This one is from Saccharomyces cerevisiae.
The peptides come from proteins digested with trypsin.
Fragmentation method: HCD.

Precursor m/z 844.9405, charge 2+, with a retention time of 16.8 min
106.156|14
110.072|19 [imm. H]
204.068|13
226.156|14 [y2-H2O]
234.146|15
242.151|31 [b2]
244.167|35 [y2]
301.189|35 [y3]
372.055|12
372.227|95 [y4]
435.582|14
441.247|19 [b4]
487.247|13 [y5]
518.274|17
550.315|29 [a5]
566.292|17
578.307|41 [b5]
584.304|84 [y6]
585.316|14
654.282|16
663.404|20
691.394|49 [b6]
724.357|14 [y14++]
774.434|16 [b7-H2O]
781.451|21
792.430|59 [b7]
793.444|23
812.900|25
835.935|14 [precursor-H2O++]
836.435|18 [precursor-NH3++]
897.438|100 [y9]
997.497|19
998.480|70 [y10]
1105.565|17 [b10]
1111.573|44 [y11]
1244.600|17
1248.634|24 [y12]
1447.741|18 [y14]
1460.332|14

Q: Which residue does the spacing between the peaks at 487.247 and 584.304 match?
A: Taking the difference yields 97.057, in agreement with proline (P), residue mass 97.053.

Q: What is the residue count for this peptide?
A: Its length is 16 residues.

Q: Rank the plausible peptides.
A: LQAQHLTPSEPN[+0.9840]AGPK (99%)